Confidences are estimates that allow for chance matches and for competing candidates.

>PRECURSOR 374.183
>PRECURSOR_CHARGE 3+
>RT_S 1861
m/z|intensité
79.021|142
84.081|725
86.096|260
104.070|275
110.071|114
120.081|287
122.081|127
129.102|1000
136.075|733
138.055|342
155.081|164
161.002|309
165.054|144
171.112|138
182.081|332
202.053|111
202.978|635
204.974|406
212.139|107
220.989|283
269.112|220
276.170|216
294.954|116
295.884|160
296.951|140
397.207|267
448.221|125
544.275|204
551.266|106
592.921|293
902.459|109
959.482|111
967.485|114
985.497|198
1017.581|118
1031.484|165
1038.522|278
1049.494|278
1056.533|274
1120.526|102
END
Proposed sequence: AM[+15.9949]KETFKSY
Certainty: 0.99
PTMs: oxidation on M2; Elemental formula: C50H77N11O16S; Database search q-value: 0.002; From protein: Glutamine and serine-rich protein 1 (QSER1, Q2KHR3); Organism: Homo sapiens; Neutral mass: 1119.527 Da
Identified fragments: y1 at 182.081; y2 at 269.112; y3 at 397.207; y4 at 544.275; y7 at 902.459; y8 at 1049.494; y8-CH4SO at 985.497; y8-H2O at 1031.484; b2-CH4SO at 155.081; p at 1120.526; immonium K-NH3 at 84.081; immonium F at 120.081; immonium Y at 136.075

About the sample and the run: The study covers Homo sapiens and Human immunodeficiency virus 1. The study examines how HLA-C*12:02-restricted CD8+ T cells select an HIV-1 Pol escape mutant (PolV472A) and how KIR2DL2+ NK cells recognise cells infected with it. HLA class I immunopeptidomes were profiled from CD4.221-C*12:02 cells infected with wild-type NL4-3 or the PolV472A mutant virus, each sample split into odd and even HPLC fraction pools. Experimental condition: strain: CD4.221-C*12:02; material: B lymphoblastoid cells; treatment: HIV-1 NL4-3 infection; genotype: virus wild type; time: 3 days post infection; extract: HLA class I peptides (W6/32 immunoprecipitation); fraction: even fraction pool. Measurement was carried out with no protease digestion. Measurements were performed with Q Exactive HF as the instrument.